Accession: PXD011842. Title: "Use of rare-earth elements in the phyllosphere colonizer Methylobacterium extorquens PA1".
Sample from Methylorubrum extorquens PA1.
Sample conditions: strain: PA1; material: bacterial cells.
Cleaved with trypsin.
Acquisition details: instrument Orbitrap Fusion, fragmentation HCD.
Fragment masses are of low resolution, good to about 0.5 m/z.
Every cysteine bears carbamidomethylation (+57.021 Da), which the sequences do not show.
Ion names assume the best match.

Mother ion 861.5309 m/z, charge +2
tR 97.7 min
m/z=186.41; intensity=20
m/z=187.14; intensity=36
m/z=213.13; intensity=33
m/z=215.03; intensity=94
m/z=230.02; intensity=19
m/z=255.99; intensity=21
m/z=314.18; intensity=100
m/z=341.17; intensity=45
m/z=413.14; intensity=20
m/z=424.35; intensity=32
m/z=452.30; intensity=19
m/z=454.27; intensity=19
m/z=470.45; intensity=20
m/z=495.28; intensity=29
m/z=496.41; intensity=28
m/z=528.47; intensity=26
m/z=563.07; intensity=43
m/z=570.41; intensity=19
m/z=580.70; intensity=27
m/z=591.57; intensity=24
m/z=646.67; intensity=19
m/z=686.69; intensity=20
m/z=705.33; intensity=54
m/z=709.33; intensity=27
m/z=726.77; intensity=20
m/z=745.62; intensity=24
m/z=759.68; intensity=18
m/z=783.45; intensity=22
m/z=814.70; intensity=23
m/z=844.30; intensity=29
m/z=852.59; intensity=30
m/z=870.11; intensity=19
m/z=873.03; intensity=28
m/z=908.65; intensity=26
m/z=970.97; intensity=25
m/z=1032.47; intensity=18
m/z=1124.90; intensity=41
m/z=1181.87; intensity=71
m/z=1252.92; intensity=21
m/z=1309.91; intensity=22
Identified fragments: y(10) (970.97), y(12) +PG (1124.90), y(12)++ (563.07), y(13) +G (1181.87), y(13)++ (591.57), y(14) +A (1252.92), y(15) +G (1309.91), y(16)++ +V (705.33), b(2) +TI (215.03), b(3) +V (314.18), b(5) +VG (470.45), y(15)-H2O++ (646.67), y(17)-H2O++ (745.62), b(5)-H2O (452.30), a(2) (187.14), a(7) (570.41), p-H2O++ (852.59)
Candidate sequences:
1. TIVVGAGPGGLATALLLAK (prob. 0.90)
Intensity explained: 54%; Neutral mass: 1721.047 Da; Stretches of unproven order: T1-I2, P8-G9, G10-K19